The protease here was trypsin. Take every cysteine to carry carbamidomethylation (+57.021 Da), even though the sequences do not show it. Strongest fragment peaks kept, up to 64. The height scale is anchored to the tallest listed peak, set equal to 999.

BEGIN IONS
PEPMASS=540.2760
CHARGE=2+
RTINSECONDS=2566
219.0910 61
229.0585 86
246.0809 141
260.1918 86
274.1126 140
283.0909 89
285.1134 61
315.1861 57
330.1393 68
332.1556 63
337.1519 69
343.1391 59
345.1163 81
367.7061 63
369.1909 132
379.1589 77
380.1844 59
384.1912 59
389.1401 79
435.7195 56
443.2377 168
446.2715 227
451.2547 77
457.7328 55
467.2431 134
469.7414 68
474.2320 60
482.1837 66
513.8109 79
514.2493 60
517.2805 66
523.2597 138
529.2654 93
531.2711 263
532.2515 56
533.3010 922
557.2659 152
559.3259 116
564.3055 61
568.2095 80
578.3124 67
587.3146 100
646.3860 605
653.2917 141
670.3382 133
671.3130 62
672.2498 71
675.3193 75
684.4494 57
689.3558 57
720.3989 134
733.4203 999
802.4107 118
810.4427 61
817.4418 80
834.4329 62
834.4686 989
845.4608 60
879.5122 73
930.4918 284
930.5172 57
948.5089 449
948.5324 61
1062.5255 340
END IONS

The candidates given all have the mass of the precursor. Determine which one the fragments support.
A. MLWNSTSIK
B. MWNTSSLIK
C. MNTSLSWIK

(C)

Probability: 99%
Peak annotations: 229.0585 b2-NH3, 260.1918 y2, 315.1861 y5-NH3 2+, 446.2715 y3, 474.2320 int. SLSW, 531.2711 p-H2O 2+, 533.3010 y4, 646.3860 y5, 733.4203 y6, 817.4418 y7-NH3, 834.4686 y7, 930.4918 y8-H2O, 948.5089 y8